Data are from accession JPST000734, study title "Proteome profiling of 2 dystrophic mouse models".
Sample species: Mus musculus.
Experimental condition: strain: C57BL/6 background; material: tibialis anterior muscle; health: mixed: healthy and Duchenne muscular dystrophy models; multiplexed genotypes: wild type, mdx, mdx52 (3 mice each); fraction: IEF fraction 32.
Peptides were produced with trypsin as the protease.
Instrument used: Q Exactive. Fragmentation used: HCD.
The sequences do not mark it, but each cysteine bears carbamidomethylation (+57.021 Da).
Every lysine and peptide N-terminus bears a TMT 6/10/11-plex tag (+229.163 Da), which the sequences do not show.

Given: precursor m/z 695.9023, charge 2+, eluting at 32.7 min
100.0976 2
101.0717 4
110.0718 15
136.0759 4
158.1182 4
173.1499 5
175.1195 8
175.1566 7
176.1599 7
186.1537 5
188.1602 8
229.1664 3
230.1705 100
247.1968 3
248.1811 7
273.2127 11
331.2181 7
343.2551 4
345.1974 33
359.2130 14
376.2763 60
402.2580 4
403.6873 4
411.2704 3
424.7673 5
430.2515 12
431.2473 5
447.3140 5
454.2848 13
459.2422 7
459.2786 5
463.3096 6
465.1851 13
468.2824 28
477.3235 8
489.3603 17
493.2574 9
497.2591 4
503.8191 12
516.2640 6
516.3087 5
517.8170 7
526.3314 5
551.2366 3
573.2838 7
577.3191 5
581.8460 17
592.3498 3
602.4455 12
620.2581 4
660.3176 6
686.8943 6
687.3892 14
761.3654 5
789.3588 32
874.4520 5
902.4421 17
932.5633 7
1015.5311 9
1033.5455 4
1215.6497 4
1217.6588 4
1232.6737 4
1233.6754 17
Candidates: {"DNGGSEILK": "99%"}
Modified residues: only the fixed ones; Elemental formula: C54[13C]8H105N13[15N]2O20; Theoretical neutral mass: 1389.7869 Da; Error: +2.2 ppm; Share of listed intensity explained: 51%; Bonds covered: 8 of 8; Taxon: Mus musculus; Order not shown by the fragments: none
Ions assigned: 230.1705 (intact tag), 345.1974 (b1), 376.2763 (y1), 431.2473 (a2), 459.2422 (b2), 489.3603 (y2), 516.2640 (b3), 573.2838 (b4), 602.4455 (y3), 660.3176 (b5), 686.8943 (prec-H2O++), 687.3892 (prec-NH3++), 761.3654 (a6), 789.3588 (b6), 874.4520 (a7), 902.4421 (b7), 932.5633 (y7), 1015.5311 (b8)